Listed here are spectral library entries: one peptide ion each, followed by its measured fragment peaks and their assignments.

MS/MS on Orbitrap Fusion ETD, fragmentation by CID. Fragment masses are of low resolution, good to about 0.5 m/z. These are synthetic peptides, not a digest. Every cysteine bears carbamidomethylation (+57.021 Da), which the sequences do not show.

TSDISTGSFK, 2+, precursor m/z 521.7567
> 189.03(9.6) = b2
> 201.01(3.7)
> 231.13(8.8)
> 251.15(5.0)
> 286.04(7.3) = b3-H2O
> 294.19(3.8) = y2
> 304.00(14.5) = b3
> 380.95(4.2)
> 389.10(13.5) = a4
> 398.32(3.4)
> 408.96(6.1)
> 414.31(3.8)
> 417.13(16.0) = b4
> 423.01(4.2)
> 423.91(3.7)
> 428.34(4.6)
> 429.21(6.1)
> 434.23(3.4)
> 436.31(8.2)
> 438.20(5.9) = y4
> 439.36(4.9)
> 440.39(4.0)
> 443.34(4.1)
> 448.98(4.3)
> 454.97(3.4)
> 456.00(3.9)
> 457.10(6.2)
> 458.33(4.5)
> 462.20(3.4)
> 464.67(8.5)
> 465.66(6.9)
> 468.29(4.5)
> 469.20(4.5)
> 471.45(8.0) = y9^2
> 472.38(6.1)
> 473.36(5.9)
> 475.39(4.6)
> 476.37(7.1)
> 477.54(6.3)
> 479.24(4.2)
> 483.87(6.7)
> 484.85(5.7)
> 486.18(7.3) = b5-H2O
> 487.24(3.8)
> 489.42(8.2)
> 490.70(22.6)
> 493.39(25.4)
> 494.27(10.2)
> 495.20(3.4)
> 496.06(6.4)
> 496.90(6.4)
> 497.85(4.3)
> 499.01(6.7)
> 500.04(9.3)
> 501.00(7.7)
> 502.34(17.9)
> 503.13(42.2)
> 504.04(41.1)
> 505.09(8.5)
> 506.22(7.1)
> 507.05(4.9)
> 507.95(9.1)
> 509.34(11.8)
> 510.00(17.2)
> 510.87(4.6)
> 512.12(29.7)
> 512.84(100.0) = p-H2O^2
> 513.91(4.3)
> 515.33(33.5)
> 516.04(13.7)
> 539.18(8.3) = y5
> 552.20(3.6)
> 575.34(3.4)
> 605.31(3.7) = b6
> 610.33(3.3)
> 612.48(4.4)
> 626.23(49.2) = y6
> 627.21(9.1) = y6 13C
> 644.36(10.4)
> 656.27(6.3)
> 659.33(4.2)
> 665.04(3.9)
> 673.85(5.6)
> 676.46(6.2)
> 687.51(3.8)
> 692.48(7.4)
> 693.38(3.9)
> 695.38(3.4)
> 717.51(3.8)
> 718.34(3.7)
> 733.57(3.5)
> 734.30(6.5)
> 739.36(15.9) = y7
> 740.46(4.4) = y7 13C
> 782.31(3.9)
> 791.33(5.8)
> 854.40(51.7) = y8
> 855.40(8.7) = y8 13C
> 896.52(3.6)
> 941.43(3.4) = y9
Conf.: 99%

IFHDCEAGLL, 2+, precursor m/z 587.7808
> 245.18(2.5) = y2
> 269.08(5.0)
> 270.02(2.4)
> 271.04(2.3)
> 284.20(1.4)
> 302.13(1.8)
> 319.07(1.4)
> 373.21(2.4) = y4
> 398.12(1.4)
> 428.57(2.1)
> 432.11(1.9)
> 437.44(1.4)
> 438.18(1.8)
> 441.27(1.8)
> 443.32(3.5)
> 448.74(1.5)
> 452.38(38.9)
> 453.39(2.6)
> 456.20(3.1)
> 457.36(2.2)
> 458.30(1.6)
> 465.77(11.1) = b8^2
> 467.26(1.6)
> 468.47(2.3)
> 471.21(1.5)
> 473.40(1.6)
> 474.28(2.0)
> 476.82(4.4)
> 477.75(1.6)
> 486.58(2.3)
> 492.34(14.2)
> 494.37(1.5)
> 498.09(4.0)
> 499.43(4.9)
> 502.25(3.0) = y5
> 506.42(1.9)
> 508.34(28.0)
> 509.56(1.6)
> 510.60(1.5)
> 512.44(1.9)
> 513.19(11.1) = b4
> 513.89(4.5)
> 522.28(100.0) = b9^2 or y9-H2O^2
> 524.18(1.9)
> 525.38(2.0)
> 530.32(1.4)
> 531.29(8.9) = y9^2
> 532.21(1.5)
> 533.31(1.7)
> 542.25(1.8)
> 543.35(1.8)
> 547.25(1.5)
> 549.81(1.7)
> 550.86(1.4)
> 551.95(2.0)
> 552.83(1.6)
> 555.52(2.4)
> 556.35(2.6)
> 559.50(10.0)
> 560.27(3.5)
> 561.42(2.3)
> 562.55(4.4)
> 563.33(1.8)
> 564.77(3.5)
> 565.74(2.9)
> 566.77(1.6)
> 568.56(11.6)
> 569.28(17.8)
> 570.25(6.2)
> 571.26(1.8)
> 572.27(1.5)
> 573.41(2.3)
> 575.22(2.4)
> 576.11(4.8)
> 578.23(4.0)
> 578.87(20.1) = p-H2O^2
> 581.40(3.1)
> 608.99(1.4)
> 648.27(1.6)
> 649.36(1.8)
> 673.29(2.0) = b5
> 745.62(17.0)
> 746.44(33.3)
> 747.42(3.7)
> 759.45(2.7)
> 760.37(2.4)
> 761.24(1.5)
> 764.23(1.9)
> 765.57(5.5)
> 766.48(3.1)
> 767.65(4.7)
> 768.32(3.2)
> 777.37(1.4)
> 802.29(5.3) = b6
> 873.28(10.5) = b7
> 874.26(2.1) = b7 13C
> 930.31(23.9) = b8
> 931.35(6.1) = b8 13C
> 1043.40(20.5) = b9
> 1044.48(5.8) = b9 13C
Conf.: 99%